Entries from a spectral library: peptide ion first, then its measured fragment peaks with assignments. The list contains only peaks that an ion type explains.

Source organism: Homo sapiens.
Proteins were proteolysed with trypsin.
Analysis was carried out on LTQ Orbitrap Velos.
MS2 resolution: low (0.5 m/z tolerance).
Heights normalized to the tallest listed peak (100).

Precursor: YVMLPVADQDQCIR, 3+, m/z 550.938
175.02: 11 <y1+>; 235.09: 13 <a2+>; 263.11: 19 <b2+>; 288.21: 8 <y2+>;
317.69: 6 <y5++>; 381.64: 10 <y6++>; 387.85: 20 <b7++>; 391.22: 28 <y3+>;
392.11: 4 <y3+ M+1>; 394.16: 15 <b3+>; 395.16: 3 <b3+ M+1>; 430.15: 9 <y7-H2O++>;
439.34: 77 <y7++>; 445.16: 5 <b8++>; 465.66: 15 <y8-H2O++>; 474.67: 41 <y8++>;
479.27: 14 <a4+>; 507.22: 100 <b4+>; 508.16: 22 <b4+ M+1>; 509.12: 22 <b9++>;
519.20: 23 <y4+>; 520.15: 4 <y4+ M+1>; 566.87: 6 <b10++>; 572.68: 84 <y10++>;
604.25: 11 <b5+>; 605.35: 4 <b5+ M+1>; 629.23: 8 <y11++>; 630.69: 9 <b11++>;
634.27: 40 <y5+>; 635.19: 9 <y5+ M+1>; 682.23: 7 <b12++>; 694.78: 42 <y12++>;
703.31: 57 <b6+>; 704.27: 22 <b6+ M+1>; 738.87: 23 <b13++>; 744.53: 3 <y13++>;
762.31: 15 <y6+>; 763.25: 5 <y6+ M+1>; 774.37: 52 <b7+>; 775.34: 21 <b7+ M+1>;
859.28: 3 <y7-H2O+>; 877.33: 16 <y7+>; 878.30: 5 <y7+ M+1>; 889.50: 10 <b8+>;
890.36: 6 <b8+ M+1>; 948.39: 12 <y8+>; 1017.45: 4 <b9+>; 1363.66: 3 <b12+>;
1364.69: 3 <b12+ M+1>
Probability: 99%